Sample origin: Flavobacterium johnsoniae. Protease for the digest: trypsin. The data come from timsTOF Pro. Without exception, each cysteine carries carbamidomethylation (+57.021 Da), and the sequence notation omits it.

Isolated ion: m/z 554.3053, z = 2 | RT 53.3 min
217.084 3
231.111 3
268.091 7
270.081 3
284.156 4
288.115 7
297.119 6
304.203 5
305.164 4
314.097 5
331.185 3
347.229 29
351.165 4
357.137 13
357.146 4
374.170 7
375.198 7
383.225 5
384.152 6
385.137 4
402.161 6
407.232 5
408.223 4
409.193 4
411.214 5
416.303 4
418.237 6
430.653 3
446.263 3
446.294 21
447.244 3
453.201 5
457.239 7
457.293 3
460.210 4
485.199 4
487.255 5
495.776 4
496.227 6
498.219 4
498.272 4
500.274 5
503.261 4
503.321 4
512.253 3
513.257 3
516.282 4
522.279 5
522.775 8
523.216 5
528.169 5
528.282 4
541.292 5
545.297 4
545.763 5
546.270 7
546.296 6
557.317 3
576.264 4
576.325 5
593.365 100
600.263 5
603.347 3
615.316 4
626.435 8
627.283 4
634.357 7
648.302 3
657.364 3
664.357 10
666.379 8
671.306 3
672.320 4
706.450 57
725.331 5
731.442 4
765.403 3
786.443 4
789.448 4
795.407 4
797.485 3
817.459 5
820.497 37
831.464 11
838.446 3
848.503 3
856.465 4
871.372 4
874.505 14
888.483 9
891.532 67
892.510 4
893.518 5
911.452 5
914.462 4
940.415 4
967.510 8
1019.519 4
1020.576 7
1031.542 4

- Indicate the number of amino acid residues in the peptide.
  Residue count: 10.

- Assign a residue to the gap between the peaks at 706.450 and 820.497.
  The gap comes to 114.047. The residue that fits is asparagine (N), residue mass 114.043.

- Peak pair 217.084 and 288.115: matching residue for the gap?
  It works out to 71.031, which fits alanine (A) (residue mass 71.037).

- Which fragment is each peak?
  {"347.23": "y3 +TVK", "446.29": "y4 +V", "593.37": "y5 +F", "706.45": "y6 +I", "820.50": "y7 +N", "891.53": "y8 +A", "446.26": "y8++", "1020.58": "y9 +E", "217.08": "b2 +SE", "288.12": "b3 +A", "402.16": "b4 +N", "874.51": "y8-NH3", "384.15": "b4-H2O", "385.14": "b4-NH3", "498.22": "b5-NH3", "545.30": "p-H2O++"}

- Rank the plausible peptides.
  SEANIFVTVK (confident)